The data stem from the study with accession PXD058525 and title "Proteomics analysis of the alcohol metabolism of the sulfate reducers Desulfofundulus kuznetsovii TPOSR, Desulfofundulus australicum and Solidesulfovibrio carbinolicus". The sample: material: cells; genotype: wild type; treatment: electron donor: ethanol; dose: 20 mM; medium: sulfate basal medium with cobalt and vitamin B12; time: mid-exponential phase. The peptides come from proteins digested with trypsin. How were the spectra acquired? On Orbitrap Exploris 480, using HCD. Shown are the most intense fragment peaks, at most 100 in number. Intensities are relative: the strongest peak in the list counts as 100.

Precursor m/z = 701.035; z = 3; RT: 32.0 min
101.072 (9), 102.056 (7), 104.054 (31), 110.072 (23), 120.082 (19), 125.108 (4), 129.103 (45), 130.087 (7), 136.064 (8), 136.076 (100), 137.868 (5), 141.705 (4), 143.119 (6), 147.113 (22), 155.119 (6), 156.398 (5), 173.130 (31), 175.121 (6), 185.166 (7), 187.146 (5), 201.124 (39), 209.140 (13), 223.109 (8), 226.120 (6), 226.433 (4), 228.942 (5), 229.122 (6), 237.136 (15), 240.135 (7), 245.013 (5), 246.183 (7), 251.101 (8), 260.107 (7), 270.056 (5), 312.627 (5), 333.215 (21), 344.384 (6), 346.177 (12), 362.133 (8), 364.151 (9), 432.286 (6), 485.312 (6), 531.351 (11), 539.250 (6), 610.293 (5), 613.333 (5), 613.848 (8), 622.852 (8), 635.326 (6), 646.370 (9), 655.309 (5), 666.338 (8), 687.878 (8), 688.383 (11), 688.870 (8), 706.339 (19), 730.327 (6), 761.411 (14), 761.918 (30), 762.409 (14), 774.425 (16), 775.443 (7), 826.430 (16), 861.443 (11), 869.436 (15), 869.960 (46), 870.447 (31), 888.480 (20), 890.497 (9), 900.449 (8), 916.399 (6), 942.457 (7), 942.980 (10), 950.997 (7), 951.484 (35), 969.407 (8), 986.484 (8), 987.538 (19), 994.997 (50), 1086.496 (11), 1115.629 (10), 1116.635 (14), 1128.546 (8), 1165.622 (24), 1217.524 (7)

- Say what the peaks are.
  y1+ +K	147.113
y2+ +V	246.183
y3+ +S	333.215
y4+ +V	432.286
y5+ +V	531.351
y6+ +D	646.370
y8+ +AG	774.425
y9+ +N	888.480
y10+ +V	987.538
y11+ +K	1115.629
y13++ +MQ	687.878
y14++ +F	761.411
y16++ +SE	869.436
b2+ +LS	201.124
y1-H2O+	129.103
y1-NH3+	130.087
y12-NH3++	613.848
y17-NH3++	942.457
b3-H2O+	346.177
b8-NH3+	969.407
b11-H2O++	655.309
a2+	173.130
internal-SEF	364.151
immonium Q	101.072
immonium E	102.056
immonium M	104.054
immonium F	120.082
immonium Y	136.076
y13++ 13C	688.383
y11+ 13C	1116.635

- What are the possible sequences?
  1. LSYSEFMQKVNAGDVVSVK, probable

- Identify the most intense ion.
  That peak, m/z 136.076, is immonium Y: the immonium ion of tyrosine.

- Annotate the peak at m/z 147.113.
  m/z 147.113 corresponds to y1+, i.e. the last residue (K), charge 1+.